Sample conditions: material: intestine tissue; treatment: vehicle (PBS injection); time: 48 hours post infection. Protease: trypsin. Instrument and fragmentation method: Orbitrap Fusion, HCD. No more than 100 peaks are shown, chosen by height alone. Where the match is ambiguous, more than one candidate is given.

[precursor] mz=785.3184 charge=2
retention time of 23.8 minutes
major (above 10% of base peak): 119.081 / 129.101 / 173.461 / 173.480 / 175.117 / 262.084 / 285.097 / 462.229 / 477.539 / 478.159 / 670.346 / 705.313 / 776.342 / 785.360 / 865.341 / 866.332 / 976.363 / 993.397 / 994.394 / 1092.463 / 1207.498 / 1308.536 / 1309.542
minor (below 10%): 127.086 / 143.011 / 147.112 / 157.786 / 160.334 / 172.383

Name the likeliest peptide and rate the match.
  TC(cam)TDVQC(cam)NEGTER, probability 99%

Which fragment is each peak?
y1 = 175.117 | b2 = 262.084 | y4 = 462.229 | b4 = 478.159 | y6 = 705.313 | y7 = 865.341 | y8-17 = 976.363 | y8 = 993.397 | y8+i = 994.394 | y9 = 1092.463 | y10 = 1207.498 | y11 = 1308.536 | y11+i = 1309.542

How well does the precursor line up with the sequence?
Error in ppm: +1.7 (calculated m/z 785.3170).

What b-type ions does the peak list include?
b2 and b4.

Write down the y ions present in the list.
y1, y4, y6, y7, y8, y9, y10 and y11.

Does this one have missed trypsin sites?
No missed cleavages.